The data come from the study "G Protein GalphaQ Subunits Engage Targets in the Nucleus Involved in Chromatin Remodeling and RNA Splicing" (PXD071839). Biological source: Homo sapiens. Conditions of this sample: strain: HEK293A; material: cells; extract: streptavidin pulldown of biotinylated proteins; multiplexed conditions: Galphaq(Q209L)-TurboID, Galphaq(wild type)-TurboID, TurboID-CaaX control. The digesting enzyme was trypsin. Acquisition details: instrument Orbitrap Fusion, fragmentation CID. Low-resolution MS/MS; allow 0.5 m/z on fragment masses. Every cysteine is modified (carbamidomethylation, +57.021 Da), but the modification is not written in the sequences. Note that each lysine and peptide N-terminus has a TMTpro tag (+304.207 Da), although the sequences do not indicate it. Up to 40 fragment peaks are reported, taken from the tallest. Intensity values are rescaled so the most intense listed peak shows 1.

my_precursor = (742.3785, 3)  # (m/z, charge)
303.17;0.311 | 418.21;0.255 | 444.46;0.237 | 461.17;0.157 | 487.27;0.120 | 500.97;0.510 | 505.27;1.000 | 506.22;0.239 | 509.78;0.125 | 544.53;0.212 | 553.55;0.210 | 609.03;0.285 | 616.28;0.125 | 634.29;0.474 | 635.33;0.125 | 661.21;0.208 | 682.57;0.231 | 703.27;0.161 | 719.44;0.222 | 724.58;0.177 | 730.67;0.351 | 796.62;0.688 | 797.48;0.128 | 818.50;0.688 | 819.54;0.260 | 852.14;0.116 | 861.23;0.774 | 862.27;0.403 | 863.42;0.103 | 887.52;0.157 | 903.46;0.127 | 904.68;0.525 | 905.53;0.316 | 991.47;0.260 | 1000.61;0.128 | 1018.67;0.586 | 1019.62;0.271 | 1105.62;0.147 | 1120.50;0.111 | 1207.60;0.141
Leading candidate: VDSLVSLSEEDLESDQR
How sure: 0.99
Formula: C86[13C]7H154N22[15N]2O38
Precursor mass error: +4.7 ppm
Explained intensity: 77%
Bond coverage: 11 of 16
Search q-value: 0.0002
Source protein: A-kinase anchor protein 13 (AKAP13, Q12802)
Taxon: Homo sapiens
Stretches of unproven order: V1-L4, D11-L12, Q16-R17
Peak identities: 303.17 = y2; 418.21 = y3; 487.27 = y4-H2O or y8-H2O^2+; 505.27 = y4; 506.22 = y4 isotope; 509.78 = b7^2+; 544.53 = b8-H2O^2+; 553.55 = b8^2+; 609.03 = b9-H2O^2+; 616.28 = y5-H2O; 634.29 = y5; 635.33 = y5 isotope; 661.21 = y11^2+; 682.57 = b10^2+; 719.44 = b4; 796.62 = b12^2+; 818.50 = b5; 819.54 = b5 isotope; 852.14 = b13-H2O^2+; 861.23 = b13^2+; 887.52 = b6-H2O; 904.68 = b14^2+; 991.47 = y8; 1000.61 = b7-H2O; 1018.67 = b7; 1019.62 = b7 isotope; 1105.62 = b8; 1120.50 = y9; 1207.60 = y10